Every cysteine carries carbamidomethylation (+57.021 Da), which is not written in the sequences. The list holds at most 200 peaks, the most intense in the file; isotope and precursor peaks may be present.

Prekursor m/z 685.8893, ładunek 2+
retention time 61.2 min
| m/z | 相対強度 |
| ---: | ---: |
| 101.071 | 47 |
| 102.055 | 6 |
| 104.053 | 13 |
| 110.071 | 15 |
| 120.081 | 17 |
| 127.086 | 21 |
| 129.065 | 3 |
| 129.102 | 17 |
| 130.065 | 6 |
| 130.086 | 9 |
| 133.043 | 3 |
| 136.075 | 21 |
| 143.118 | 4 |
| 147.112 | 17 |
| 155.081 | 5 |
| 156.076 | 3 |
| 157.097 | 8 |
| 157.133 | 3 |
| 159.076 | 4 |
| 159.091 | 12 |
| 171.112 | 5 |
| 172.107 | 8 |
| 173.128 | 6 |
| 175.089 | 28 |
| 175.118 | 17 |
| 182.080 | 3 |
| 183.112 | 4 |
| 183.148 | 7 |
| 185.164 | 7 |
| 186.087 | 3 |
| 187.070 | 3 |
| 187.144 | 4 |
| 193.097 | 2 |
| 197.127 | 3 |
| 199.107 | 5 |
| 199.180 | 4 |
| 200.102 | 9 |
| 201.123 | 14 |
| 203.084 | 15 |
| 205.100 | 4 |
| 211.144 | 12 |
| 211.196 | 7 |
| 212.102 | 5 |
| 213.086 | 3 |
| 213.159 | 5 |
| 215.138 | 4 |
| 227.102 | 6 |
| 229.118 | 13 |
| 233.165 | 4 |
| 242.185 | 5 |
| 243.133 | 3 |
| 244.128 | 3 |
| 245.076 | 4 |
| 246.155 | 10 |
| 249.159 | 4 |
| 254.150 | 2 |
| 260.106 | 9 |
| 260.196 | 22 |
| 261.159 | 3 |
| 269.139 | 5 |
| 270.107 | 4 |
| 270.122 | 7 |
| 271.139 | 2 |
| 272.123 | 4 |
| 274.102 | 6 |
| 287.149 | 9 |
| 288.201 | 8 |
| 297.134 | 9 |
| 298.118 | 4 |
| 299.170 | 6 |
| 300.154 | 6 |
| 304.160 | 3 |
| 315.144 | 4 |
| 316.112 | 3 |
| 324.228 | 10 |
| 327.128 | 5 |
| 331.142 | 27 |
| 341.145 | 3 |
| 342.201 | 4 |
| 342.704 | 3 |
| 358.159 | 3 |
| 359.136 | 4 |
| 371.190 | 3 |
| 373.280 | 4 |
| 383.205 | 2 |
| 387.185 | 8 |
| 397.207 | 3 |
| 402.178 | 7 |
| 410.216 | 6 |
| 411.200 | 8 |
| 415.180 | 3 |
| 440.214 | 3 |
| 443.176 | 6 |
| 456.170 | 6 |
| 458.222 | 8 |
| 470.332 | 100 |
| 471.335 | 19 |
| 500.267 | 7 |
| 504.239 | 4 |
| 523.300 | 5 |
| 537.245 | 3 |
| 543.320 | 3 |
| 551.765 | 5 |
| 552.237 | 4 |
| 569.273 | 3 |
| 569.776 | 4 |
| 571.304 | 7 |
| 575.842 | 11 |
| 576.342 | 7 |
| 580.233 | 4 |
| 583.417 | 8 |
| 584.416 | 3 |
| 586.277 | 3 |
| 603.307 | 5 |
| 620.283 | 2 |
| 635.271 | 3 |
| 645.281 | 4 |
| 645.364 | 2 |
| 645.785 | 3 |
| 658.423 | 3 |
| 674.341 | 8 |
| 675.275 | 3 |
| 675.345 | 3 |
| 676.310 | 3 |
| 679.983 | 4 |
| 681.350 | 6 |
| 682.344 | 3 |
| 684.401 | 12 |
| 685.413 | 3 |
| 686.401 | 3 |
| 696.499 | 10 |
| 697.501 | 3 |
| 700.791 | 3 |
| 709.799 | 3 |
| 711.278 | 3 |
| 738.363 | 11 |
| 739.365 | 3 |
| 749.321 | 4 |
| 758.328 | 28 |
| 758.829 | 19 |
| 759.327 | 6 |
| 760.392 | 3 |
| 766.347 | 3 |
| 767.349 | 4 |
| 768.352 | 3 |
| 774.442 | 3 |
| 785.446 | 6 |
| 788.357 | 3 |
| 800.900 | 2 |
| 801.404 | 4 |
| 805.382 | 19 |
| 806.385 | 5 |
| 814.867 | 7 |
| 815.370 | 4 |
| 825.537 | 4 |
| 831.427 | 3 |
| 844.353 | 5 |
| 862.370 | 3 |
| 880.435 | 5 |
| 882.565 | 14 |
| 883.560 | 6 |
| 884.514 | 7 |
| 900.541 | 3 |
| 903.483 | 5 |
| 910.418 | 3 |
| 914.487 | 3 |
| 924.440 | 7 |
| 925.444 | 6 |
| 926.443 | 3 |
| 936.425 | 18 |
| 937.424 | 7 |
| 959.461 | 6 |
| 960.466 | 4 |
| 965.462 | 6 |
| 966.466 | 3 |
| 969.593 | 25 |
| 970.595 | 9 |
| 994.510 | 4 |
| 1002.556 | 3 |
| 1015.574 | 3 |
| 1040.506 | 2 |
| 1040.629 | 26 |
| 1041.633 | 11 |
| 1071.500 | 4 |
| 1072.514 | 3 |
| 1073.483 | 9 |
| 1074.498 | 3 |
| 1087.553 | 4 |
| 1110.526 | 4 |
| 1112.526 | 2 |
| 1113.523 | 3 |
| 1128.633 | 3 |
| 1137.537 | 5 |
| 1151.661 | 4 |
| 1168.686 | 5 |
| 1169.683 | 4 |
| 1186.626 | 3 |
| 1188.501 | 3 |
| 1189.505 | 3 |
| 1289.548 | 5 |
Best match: not identified
Neutral mass: 1369.764 Da

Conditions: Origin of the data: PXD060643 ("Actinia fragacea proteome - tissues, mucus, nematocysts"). The sample originates from Actinia fragacea. Sample details: material: nematocysts; extract: SDT buffer protein extract, trypsin digest. For digestion, trypsin was used. Measured on Q Exactive HF.